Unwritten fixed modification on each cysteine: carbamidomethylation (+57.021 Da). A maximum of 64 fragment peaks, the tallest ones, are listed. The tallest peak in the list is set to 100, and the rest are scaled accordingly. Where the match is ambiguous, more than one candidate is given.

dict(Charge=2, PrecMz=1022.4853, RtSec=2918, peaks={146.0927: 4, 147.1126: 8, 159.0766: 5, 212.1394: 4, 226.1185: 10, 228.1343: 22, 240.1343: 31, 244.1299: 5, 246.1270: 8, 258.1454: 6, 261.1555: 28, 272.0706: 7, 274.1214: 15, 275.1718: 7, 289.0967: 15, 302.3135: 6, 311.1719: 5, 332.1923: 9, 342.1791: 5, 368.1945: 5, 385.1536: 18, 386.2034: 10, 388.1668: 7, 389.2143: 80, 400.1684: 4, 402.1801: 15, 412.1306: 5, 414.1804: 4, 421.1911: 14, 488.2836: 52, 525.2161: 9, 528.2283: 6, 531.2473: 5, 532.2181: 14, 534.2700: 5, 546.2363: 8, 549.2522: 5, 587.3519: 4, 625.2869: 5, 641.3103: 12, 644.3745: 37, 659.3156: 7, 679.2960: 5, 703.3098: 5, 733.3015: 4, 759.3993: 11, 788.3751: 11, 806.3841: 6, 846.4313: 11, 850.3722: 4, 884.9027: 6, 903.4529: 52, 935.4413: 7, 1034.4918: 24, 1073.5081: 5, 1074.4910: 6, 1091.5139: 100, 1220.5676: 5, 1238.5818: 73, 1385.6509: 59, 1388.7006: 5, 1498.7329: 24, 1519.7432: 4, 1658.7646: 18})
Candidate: GTVQCLFFGMGSDGVVGANK
How sure: 99%
Modifications: only the fixed ones
Formula: C88H138N24O28S2
Calculated mass: 2042.9554 Da
Mass error: +0.3 ppm
Bond coverage: 18 of 19
Observed mass: 2042.956 Da
Order not fixed by the main ion series: G1-T2
Annotated peaks:
147.1126,y1
159.0766,b2
228.1343,internal VQ
240.1343,b3-H2O
244.1299,y2-NH3
246.1270,internal CL-CO
258.1454,b3
261.1555,y2
274.1214,internal CL
289.0967,internal QC
332.1923,y3
342.1791,internal VGAN
368.1945,b4-H2O
386.2034,b4
388.1668,internal VQC
389.2143,y4
402.1801,internal QCL
421.1911,internal CLF
488.2836,y5
528.2283,b5-H2O
546.2363,b5
549.2522,internal QCLF
587.3519,y6
641.3103,b6-H2O
644.3745,y7
659.3156,b6
759.3993,y8
788.3751,b7-H2O
806.3841,b7
846.4313,y9
884.9027,y17-H2O²⁺
903.4529,y10
935.4413,b8-H2O
1034.4918,y11
1073.5081,y12-H2O
1074.4910,y12-NH3
1091.5139,y12
1220.5676,y13-H2O
1238.5818,y13
1385.6509,y14
1498.7329,y15
1658.7646,y16

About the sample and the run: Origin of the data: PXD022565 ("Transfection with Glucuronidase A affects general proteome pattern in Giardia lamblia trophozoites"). Organism: Giardia duodenalis assemblage B. Experimental condition: strain: WBC6; material: trophozoites; genotype: wild type (untransfected); medium: modified TYI-S-33. Digestion enzyme: trypsin. Instrument: Q Exactive HF; fragmentation: HCD.